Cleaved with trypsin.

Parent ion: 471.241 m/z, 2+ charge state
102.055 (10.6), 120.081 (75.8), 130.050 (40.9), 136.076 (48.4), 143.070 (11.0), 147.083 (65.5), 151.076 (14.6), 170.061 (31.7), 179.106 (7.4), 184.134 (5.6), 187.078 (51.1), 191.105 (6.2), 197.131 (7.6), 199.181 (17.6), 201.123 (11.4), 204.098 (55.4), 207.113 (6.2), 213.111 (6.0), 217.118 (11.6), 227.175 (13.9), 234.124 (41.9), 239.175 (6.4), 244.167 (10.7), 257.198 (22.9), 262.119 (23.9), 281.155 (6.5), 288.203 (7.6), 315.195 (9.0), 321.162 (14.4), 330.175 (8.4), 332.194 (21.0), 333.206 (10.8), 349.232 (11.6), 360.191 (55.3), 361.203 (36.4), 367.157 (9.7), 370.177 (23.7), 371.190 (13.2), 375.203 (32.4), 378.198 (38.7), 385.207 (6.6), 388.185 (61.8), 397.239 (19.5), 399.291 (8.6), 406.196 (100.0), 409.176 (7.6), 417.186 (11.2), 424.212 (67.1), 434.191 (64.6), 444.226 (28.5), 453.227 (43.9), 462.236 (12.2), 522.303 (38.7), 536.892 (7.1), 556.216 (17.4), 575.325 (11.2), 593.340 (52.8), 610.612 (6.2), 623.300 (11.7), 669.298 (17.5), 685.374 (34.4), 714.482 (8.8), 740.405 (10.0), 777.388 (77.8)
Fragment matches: 204.098: y2; 262.119: b2; 375.203: b3; 462.236: b4; 575.325: b5; 130.050: y1-NH3; 444.226: b4-H2O; 777.388: b7-H2O; 234.124: a2; 120.081: immonium F; 136.076: immonium Y
Best candidate: NFLSLYGQ - 0.98
Mods: none
Calculated mass: 940.4654 Da
Share of listed intensity explained: 28%
Backbone bonds with an ion: 5 of 7
Neutral mass: 940.467 Da
Residues whose order the peaks leave open: N1-F2, G7-Q8